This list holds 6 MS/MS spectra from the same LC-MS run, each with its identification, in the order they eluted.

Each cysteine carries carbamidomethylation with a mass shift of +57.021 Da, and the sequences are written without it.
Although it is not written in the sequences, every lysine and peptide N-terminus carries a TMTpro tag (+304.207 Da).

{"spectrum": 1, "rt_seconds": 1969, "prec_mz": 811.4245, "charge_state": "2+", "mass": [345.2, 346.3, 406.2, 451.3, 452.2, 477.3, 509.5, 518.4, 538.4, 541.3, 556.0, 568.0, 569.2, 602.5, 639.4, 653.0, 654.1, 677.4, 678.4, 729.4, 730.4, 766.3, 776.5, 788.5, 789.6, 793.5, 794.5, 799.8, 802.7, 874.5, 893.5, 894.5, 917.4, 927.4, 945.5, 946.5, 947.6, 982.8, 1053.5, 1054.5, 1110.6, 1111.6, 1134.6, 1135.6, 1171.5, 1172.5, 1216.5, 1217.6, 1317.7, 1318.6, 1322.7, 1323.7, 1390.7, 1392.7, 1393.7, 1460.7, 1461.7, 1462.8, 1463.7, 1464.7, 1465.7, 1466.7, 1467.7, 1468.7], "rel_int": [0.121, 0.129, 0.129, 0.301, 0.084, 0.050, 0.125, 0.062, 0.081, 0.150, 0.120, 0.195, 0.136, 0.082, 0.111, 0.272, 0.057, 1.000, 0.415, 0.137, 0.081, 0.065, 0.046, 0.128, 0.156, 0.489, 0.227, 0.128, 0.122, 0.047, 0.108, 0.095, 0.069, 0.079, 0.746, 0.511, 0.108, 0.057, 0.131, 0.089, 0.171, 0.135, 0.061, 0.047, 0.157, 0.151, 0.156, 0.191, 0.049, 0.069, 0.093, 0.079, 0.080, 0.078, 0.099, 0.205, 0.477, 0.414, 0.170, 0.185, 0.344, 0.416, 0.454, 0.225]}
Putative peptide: TYCSEPEK
How sure: 98%
Modified residues: only the fixed ones
Species: Homo sapiens
Fragment ions: b1+ (406.2), y1+ (451.3), y1+ iso1 (452.2), y6-H2O++ (518.4), a2+ (541.3), y3+ (677.4), y3+ iso1 (678.4), b3+ (729.4), b3+ iso1 (730.4), y4-H2O+ (788.5), prec-H2O++ (802.7), y5+ (893.5), a5+ (917.4), b5-H2O+ (927.4), b5+ (945.5), b5+ iso1 (946.5), y6+ (1053.5), y6+ iso1 (1054.5), b7+ (1171.5), y7+ (1216.5)

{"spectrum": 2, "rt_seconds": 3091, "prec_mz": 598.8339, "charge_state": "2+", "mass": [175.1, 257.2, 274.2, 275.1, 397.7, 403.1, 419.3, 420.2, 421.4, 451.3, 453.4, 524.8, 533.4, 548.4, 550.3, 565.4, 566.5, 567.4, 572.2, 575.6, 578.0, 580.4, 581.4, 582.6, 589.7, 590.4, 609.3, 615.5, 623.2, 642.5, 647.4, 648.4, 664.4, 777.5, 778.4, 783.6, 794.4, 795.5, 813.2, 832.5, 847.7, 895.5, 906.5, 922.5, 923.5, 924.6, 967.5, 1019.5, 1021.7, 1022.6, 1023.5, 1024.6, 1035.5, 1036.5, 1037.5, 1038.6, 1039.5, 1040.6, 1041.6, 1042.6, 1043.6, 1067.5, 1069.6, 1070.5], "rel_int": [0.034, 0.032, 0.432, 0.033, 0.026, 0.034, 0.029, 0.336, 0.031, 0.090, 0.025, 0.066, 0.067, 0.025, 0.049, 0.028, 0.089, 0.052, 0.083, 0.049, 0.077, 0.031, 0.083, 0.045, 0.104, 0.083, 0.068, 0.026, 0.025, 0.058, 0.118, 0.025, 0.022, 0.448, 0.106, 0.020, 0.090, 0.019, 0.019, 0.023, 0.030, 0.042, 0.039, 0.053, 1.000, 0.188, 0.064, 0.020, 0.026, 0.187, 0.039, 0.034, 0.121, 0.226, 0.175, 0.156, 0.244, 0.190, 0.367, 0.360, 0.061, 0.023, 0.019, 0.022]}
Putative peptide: DLNFEVR
How sure: 99%
Modified residues: only the fixed ones
Species: Homo sapiens
Fragment ions: y1+ (175.1), y2-NH3+ (257.2), y2+ (274.2), b1+ (420.2), b1+ iso1 (421.4), b2+ (533.4), y4+ (550.3), prec-H2O++ (589.7), b3+ (647.4), b3+ iso1 (648.4), y5+ (664.4), y6+ (777.5), y6+ iso1 (778.4), b4+ (794.4), b4+ iso1 (795.5), a5+ (895.5), b5-NH3+ (906.5), b5+ (923.5), b5+ iso1 (924.6), b6+ (1022.6), b6+ iso1 (1023.5)

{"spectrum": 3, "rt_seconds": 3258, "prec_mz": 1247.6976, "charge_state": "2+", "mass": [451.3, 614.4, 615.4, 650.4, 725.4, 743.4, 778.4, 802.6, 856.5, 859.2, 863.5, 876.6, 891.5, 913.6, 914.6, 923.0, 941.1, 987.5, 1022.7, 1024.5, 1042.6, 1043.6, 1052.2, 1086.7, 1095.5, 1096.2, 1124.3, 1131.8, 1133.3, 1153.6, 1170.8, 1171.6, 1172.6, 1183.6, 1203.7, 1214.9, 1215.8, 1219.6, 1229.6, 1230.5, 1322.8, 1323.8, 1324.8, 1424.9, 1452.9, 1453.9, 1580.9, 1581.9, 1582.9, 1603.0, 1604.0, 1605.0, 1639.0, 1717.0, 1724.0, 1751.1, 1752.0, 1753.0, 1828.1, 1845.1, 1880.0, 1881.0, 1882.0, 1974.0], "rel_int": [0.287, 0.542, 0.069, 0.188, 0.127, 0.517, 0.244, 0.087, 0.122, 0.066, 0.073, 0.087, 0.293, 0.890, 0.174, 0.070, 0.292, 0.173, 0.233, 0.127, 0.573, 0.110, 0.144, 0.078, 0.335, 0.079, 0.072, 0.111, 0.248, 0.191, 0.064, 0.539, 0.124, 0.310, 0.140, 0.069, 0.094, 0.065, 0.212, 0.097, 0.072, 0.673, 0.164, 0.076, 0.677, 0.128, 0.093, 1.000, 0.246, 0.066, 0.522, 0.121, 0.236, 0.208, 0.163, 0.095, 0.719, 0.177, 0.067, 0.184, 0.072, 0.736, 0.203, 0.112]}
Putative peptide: SEEQLKEEGIEYK
How sure: 99%
Modified residues: only the fixed ones
Species: Homo sapiens
Fragment ions: y1+ (451.3), y2+ (614.4), y2+ iso1 (615.4), b3+ (650.4), y3-H2O+ (725.4), y3+ (743.4), b4+ (778.4), y8++ (802.6), y4+ (856.5), y9++ (859.2), a5+ (863.5), b10++ (876.6), b5+ (891.5), y5+ (913.6), y5+ iso1 (914.6), y10++ (923.0), b11++ (941.1), y11++ (987.5), b12++ (1022.7), y6-H2O+ (1024.5), y6+ (1042.6), y6+ iso1 (1043.6), y12++ (1052.2), y7-H2O+ (1153.6), y7+ (1171.6), y7+ iso1 (1172.6), b6+ (1323.8), b6+ iso1 (1324.8), a7+ (1424.9), b7+ (1452.9), b7+ iso1 (1453.9), b8+ (1581.9), b8+ iso1 (1582.9), y8+ (1604.0), y8+ iso1 (1605.0), b9+ (1639.0), y9+ (1717.0), a10+ (1724.0), b10+ (1752.0), b10+ iso1 (1753.0), y10-NH3+ (1828.1), y10+ (1845.1), b11+ (1881.0), b11+ iso1 (1882.0), y11+ (1974.0)

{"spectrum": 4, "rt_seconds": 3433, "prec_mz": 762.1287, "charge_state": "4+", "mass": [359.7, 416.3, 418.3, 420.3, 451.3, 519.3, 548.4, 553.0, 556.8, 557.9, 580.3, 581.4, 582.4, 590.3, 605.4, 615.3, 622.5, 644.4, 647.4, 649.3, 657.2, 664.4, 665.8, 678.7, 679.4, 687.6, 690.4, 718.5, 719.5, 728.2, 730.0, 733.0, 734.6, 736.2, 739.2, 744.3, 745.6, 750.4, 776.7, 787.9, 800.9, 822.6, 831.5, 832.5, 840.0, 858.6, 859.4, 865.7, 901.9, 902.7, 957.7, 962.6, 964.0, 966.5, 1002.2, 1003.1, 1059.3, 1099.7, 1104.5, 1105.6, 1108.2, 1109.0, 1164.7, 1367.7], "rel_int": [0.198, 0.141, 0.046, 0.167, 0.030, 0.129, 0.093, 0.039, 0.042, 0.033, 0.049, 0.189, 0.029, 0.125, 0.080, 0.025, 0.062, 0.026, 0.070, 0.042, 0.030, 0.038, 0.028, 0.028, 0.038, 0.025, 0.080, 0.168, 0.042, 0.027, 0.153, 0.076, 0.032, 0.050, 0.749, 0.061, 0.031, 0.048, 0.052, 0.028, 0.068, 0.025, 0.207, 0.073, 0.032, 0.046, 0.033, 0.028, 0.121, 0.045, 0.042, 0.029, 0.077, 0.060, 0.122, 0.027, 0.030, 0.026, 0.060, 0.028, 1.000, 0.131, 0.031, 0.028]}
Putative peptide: IYHLPDAESDEDEDFKEQTR
How sure: 99%
Modified residues: only the fixed ones
Species: Homo sapiens
Fragment ions: b3++ (359.7), b4++ (416.3), b1+ (418.3), b2+ (581.4), b2+ iso1 (582.4), a3+ (690.4), b3+ (718.5), b3+ iso1 (719.5), y16+++ (739.2), b11++ (787.9), y10++ (800.9), b4+ (831.5), b4+ iso1 (832.5), y11++ (858.6), y12++ (901.9), y13++ (966.5), y14++ (1002.2), y16++ (1108.2), y17++ (1164.7)

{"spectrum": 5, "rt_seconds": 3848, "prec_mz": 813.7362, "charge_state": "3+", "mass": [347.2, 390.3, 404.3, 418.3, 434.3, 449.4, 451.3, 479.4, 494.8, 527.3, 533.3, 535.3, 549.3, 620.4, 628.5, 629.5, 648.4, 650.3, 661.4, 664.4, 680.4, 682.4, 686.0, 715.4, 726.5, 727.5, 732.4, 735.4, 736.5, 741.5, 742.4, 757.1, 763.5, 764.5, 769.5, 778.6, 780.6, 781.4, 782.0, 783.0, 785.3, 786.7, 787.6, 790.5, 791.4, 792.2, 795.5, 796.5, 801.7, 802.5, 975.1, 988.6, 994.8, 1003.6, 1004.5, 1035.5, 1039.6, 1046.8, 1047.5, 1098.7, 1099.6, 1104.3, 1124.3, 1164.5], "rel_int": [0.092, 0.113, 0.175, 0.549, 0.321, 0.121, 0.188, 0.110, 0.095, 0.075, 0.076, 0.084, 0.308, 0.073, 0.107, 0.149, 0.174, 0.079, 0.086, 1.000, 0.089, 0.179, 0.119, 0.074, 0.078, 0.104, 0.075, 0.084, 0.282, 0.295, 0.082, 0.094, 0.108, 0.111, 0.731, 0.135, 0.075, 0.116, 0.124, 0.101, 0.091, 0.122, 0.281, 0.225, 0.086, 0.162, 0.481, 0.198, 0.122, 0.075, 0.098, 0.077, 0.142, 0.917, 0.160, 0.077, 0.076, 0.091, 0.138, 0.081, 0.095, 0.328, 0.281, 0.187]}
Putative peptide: VPNNCVSSIENMENISTAR
How sure: 90%
Modified residues: only the fixed ones
Species: Homo sapiens
Fragment ions: y3+ (347.2), b1+ (404.3), y4+ (434.3), b9-H2O++ (629.5), y6+ (661.4), y13++ (726.5), y7+ (790.5), y7+ iso1 (791.4), b6+ (988.6), b15++ (1003.6), y9+ (1035.5), b18-H2O++ (1124.3), y10+ (1164.5)

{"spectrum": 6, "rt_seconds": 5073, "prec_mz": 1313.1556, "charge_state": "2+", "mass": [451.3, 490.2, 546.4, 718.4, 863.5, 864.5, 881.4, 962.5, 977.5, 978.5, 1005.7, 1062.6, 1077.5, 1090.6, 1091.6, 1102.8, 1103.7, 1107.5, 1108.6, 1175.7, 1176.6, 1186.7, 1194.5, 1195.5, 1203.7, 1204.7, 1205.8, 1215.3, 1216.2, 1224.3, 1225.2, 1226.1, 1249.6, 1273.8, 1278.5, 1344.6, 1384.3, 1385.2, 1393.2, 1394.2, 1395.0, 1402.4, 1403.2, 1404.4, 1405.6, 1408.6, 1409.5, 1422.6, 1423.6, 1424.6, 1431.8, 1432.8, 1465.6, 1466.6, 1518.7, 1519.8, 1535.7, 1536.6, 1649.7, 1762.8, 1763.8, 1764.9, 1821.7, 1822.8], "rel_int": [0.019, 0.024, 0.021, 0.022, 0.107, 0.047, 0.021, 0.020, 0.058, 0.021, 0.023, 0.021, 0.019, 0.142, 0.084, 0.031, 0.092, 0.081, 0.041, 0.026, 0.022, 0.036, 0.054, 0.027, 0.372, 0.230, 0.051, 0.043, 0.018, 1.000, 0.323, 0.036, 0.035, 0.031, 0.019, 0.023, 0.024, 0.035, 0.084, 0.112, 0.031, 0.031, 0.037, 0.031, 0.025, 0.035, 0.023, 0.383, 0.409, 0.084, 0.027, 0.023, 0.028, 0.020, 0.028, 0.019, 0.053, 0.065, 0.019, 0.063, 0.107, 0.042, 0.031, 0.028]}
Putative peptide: LQTTDNLLPMSPEEFDEVSR
How sure: 90%
Modified residues: only the fixed ones
Species: Homo sapiens
Fragment ions: y4+ (490.2), b2+ (546.4), b5+ (863.5), b5+ iso1 (864.5), y7+ (881.4), b6+ (977.5), b6+ iso1 (978.5), a7+ (1062.6), b7+ (1090.6), b7+ iso1 (1091.6), y9+ (1107.5), y9+ iso1 (1108.6), a8+ (1175.7), b8-NH3+ (1186.7), y10+ (1194.5), y10+ iso1 (1195.5), b8+ (1203.7), b8+ iso1 (1204.7), y12+ (1422.6), y12+ iso1 (1423.6), b10+ (1431.8), b10+ iso1 (1432.8), b11+ (1518.7), b11+ iso1 (1519.8), y13+ (1535.7), y15+ (1762.8)

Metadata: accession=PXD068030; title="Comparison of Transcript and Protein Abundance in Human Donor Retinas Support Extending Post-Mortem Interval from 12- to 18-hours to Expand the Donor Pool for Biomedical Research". The biological material was derived from Homo sapiens. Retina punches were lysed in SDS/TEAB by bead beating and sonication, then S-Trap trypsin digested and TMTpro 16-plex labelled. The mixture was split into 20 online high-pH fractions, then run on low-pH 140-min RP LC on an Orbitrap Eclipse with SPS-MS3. Conditions of this sample: material: retina (macular punch inferior to fovea); mixed in multiplex: post-mortem interval 12 h and 18 h, 7 donors; fraction: high pH fraction 21% acetonitrile. Cleavage enzyme: trypsin. Mass spectrometer Orbitrap Eclipse, fragmentation CID. Fragments were measured at unit resolution, so match them within 0.5 m/z.